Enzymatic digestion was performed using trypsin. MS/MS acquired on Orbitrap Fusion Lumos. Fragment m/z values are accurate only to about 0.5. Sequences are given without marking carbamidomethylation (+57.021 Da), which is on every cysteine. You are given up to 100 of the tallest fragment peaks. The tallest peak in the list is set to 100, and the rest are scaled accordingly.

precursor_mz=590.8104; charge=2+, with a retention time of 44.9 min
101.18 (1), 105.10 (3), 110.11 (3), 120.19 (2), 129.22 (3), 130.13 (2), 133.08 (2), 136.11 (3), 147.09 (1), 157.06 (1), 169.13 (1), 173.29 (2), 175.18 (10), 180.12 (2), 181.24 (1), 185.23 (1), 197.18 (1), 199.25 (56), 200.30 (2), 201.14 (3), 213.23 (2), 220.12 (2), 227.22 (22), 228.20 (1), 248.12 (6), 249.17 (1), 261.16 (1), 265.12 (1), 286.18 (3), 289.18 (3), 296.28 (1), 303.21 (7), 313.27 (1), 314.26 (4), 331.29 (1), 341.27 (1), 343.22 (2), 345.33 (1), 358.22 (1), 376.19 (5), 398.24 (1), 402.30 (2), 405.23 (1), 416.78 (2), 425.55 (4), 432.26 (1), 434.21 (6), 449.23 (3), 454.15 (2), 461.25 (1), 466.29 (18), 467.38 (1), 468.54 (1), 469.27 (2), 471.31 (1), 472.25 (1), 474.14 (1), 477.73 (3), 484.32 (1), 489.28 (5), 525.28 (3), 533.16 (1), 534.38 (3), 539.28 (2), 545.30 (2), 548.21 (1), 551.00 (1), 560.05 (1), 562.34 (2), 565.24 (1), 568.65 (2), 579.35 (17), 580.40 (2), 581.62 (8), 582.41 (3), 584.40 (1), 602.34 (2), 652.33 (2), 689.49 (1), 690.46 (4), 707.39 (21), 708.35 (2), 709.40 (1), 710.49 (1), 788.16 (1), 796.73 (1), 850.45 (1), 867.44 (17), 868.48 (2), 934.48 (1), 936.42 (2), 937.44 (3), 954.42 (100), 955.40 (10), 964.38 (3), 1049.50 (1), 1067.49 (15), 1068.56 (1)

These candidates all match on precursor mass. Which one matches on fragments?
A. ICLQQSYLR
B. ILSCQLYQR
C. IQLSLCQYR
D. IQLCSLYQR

B.

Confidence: confident, 99%
Peaks accounted for: 136.11 immonium Y, 175.18 y1, 199.25 a2, 227.22 b2, 303.21 y2, 314.26 b3, 434.21 y6(2+), 449.23 y3-NH3, 466.29 y3, 467.38 y3 isotope, 477.73 y7(2+), 534.38 y8(2+), 579.35 y4, 580.40 y4 isotope, 602.34 b5, 690.46 y5-NH3, 707.39 y5, 708.35 y5 isotope, 867.44 y6, 868.48 y6 isotope, 936.42 y7-H2O, 937.44 y7-NH3, 954.42 y7, 955.40 y7 isotope, 1067.49 y8, 1068.56 y8 isotope